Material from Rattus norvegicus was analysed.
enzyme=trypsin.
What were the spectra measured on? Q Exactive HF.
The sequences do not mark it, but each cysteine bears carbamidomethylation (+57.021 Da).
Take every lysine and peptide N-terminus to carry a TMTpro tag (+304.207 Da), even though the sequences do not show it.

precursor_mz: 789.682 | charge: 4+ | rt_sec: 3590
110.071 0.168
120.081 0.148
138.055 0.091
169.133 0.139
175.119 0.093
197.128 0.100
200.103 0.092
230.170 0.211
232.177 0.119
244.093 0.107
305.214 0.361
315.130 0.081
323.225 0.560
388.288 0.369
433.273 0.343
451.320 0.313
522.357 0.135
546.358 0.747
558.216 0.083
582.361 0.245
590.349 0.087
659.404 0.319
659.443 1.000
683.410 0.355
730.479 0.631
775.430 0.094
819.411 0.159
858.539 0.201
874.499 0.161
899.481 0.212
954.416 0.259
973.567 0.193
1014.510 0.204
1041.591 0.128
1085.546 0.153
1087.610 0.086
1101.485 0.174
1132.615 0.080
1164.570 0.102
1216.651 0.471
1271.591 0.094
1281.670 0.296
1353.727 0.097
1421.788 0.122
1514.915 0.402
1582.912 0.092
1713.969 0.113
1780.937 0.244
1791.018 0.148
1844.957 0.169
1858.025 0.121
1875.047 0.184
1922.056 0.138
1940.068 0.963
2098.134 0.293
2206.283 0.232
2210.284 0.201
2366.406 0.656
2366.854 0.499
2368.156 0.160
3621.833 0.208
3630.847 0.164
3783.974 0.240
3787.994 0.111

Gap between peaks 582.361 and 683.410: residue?
It works out to 101.049, which fits threonine (T) (residue mass 101.048).

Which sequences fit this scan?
{"QLIAQDNEPEKPVADSETKM": 0.99}

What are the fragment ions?
internal PV-CO at 169.133, internal PV at 197.128, internal AQ at 200.103, internal QD at 244.093, intact tag at 305.214, internal AQD at 315.130, b1 at 433.273, b2 at 546.358, y2 at 582.361, internal PEK at 659.404, b3 at 659.443, y3 at 683.410, b4 at 730.479, b5 at 858.539, y5 at 899.481, b6 at 973.567, y6 at 1014.510, y7 at 1085.546, b7 at 1087.610, b8 at 1216.651, y9 at 1281.670, y10 at 1713.969, b11-NH3 at 1858.025, b11 at 1875.047, y12-H2O at 1922.056, y12 at 1940.068

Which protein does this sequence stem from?
Excitatory amino acid transporter 1 (Slc1a3, P24942), residues 524 to 543.

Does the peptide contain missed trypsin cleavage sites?
After K19; 1 in total.

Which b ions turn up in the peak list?
b1, b2, b3, b4, b5, b6, b7, b8 and b11.